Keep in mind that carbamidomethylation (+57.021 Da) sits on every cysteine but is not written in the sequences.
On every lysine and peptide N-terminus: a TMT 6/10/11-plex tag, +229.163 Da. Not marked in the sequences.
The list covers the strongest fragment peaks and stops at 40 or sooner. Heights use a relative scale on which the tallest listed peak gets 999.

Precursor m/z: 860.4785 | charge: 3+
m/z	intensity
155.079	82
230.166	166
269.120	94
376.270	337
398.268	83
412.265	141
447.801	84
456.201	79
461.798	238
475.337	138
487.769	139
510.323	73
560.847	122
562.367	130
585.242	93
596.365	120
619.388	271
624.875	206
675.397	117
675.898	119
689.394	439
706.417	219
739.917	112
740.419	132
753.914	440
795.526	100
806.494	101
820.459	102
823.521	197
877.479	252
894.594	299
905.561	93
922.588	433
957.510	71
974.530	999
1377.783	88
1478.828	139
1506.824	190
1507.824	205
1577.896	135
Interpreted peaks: y1 (376.270), y2 (475.337), y3 (562.367), y4 (619.388), y5 (706.417), y6 (820.459), y7 (877.479), y8 (974.530), y8(2+) (487.769), b6 (823.521), b6(2+) (412.265), b7 (922.588), b7(2+) (461.798), b8(2+) (510.323), b9(2+) (560.847), b10(2+) (596.365), b11(2+) (624.875), b12 (1377.783), b12(2+) (689.394), b13 (1506.824), b13(2+) (753.914), y8-NH3 (957.510), b6-NH3 (806.494), b7-NH3 (905.561), a6 (795.526), a7 (894.594), a13 (1478.828), internal GP (155.079), internal PGN (269.120), internal PTAGE (456.201), internal PTAGEE (585.242), whole tag (230.166), b13 isotope (1507.824)
Top hit: ARGPIVVPTAGEEVPGNSGSVK 0.99
Chemical formula: C107[13C]8H193N29[15N]2O35; Calculated monoisotopic mass: 2578.4484 Da; Mass error: -13.5 ppm; Intensity explained: 90%; Backbone bonds with an ion: 16 of 21; Protein match: Cytosolic carboxypeptidase 1 (Agtpbp1, Q641K1); Location: 452-473; Taxon: Mus musculus; Residues the ladder does not order: A1-V6

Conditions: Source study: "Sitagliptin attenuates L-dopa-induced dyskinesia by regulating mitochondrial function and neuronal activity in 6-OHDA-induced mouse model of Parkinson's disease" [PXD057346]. The biological material was derived from Mus musculus. Experimental condition: run type: fraction series; material: striatum; mixed conditions: vehicle + L-dopa and sitagliptin + L-dopa; fraction: fraction 01. Digestion was done with trypsin. MS instrument: Orbitrap Exploris 240 | fragmentation: HCD.